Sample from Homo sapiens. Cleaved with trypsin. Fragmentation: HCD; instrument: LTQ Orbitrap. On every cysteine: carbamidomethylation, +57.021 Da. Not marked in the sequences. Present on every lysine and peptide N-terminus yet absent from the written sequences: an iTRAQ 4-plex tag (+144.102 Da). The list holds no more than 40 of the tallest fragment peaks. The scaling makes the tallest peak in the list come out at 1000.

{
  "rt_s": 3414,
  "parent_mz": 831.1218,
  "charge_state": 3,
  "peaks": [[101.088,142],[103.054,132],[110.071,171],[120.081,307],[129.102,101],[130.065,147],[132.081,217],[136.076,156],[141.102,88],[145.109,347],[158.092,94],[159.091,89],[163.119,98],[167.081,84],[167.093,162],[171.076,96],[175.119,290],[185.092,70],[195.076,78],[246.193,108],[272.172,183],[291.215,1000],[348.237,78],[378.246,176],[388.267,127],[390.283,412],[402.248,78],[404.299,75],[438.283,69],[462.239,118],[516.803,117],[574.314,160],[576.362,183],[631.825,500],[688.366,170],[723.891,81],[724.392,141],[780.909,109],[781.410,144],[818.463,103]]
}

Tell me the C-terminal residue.
K (lysine).

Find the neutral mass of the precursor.
First m/z − 1.00728, then × 3: 2490.344 Da.

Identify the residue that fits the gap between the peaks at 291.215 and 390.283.
A residue mass of 99.068, that of valine (V), matches the observed gap of 99.068.

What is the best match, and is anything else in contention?
1. SLTGKQEDDLANINQWVK (high)

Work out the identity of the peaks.
291.215 y(1)
390.283 y(2)
576.362 y(3)
818.463 y(5)
516.803 b(7)++
574.314 b(8)++
631.825 b(9)++
688.366 b(10)++
723.891 b(11)++
780.909 b(12)++
159.091 imm(W)
145.109 intact tag
724.392 b(11)++ 13C
781.410 b(12)++ 13C

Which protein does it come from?
Alpha-2-antiplasmin (SERPINF2, P08697), residues 192 to 209.

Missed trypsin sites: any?
Missed cleavages: 1; C-terminal to K5.